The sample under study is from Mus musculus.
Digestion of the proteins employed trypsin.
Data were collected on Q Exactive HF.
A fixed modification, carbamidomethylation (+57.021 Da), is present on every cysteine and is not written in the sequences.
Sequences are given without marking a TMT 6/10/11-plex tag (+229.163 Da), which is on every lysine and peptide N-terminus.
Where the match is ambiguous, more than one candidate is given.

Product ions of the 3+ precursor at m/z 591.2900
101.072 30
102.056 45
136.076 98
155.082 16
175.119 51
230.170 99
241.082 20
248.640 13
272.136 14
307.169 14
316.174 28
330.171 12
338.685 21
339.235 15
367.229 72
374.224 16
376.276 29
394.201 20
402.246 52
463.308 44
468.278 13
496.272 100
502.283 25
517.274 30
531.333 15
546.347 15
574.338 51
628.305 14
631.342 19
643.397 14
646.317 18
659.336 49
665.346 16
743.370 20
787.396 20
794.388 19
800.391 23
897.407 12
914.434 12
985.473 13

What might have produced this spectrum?
HEYQANGPEDLNR (99%)

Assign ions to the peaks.
y(1) = 175.12, y(3) = 402.25, y(4) = 517.27, y(5) = 646.32, y(6) = 743.37, y(7) = 800.39, y(8) = 914.43, y(9) = 985.47, b(1) = 367.23, b(2) = 496.27, b(2)^2 = 248.64, b(3) = 659.34, b(3)^2 = 330.17, b(4) = 787.40, b(4)^2 = 394.20, b(9)^2 = 628.31, y(2)-NH3 = 272.14, y(8)-NH3 = 897.41, a(1) = 339.24, a(2) = 468.28, a(3) = 631.34, internal-GP = 155.08, imm(Q) = 101.07, imm(E) = 102.06, imm(Y) = 136.08, tag ion = 230.17